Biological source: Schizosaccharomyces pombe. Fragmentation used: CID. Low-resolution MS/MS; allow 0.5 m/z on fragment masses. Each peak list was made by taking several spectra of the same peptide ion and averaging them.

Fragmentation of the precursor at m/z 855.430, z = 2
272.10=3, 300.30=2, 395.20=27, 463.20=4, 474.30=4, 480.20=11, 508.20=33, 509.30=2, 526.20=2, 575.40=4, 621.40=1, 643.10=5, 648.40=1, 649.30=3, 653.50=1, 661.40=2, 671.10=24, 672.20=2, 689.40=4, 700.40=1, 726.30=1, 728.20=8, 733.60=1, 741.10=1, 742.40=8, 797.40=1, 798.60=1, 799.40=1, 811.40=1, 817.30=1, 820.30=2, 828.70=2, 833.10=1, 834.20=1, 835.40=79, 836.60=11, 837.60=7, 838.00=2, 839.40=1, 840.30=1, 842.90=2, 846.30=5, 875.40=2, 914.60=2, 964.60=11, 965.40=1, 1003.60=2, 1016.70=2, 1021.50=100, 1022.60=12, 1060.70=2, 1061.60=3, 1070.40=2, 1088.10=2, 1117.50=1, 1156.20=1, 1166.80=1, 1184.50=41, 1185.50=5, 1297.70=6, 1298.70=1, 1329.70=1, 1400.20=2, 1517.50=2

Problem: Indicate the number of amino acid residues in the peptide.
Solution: A total of 14 residues.

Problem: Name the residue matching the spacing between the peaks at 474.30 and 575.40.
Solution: Between the peaks lies a gap of 101.10, matching threonine (T), for which the residue mass is 101.05.

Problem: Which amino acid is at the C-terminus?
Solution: R (arginine).

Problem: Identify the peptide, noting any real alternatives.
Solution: EPWLYGEPYTSLVR
Probability correct: 99%

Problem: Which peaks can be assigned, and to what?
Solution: 1021.50 y9, 835.40 y7, 1184.50 y10, 508.20 b4-H2O, 395.20 b3-H2O, 671.10 b5-H2O, 1022.60 y9 13C, 836.60 y7 13C, 964.60 y8, 742.40 y12++, 728.20 b6-H2O, 1297.70 y11, 846.30 prec-H2O++, 1185.50 y10 13C, 474.30 y4, 575.40 y5, 689.40 b5, 649.30 y11++, 1003.60 y9-H2O, 672.20 b5-H2O 13C, 875.40 b7, 509.30 b4-H2O 13C, 965.40 y8 13C, 1298.70 y11 13C

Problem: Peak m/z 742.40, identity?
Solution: m/z 742.40 is y12++: the last 12 residues (WLYGEPYTSLVR), charge 2+.

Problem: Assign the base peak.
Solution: m/z 1021.50 is labelled y9, which refers to the last 9 residues (GEPYTSLVR), charge 1+.

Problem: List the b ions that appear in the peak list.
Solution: b5 and b7.

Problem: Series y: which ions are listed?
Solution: y4, y5, y7, y8, y9, y10, y11 and y12.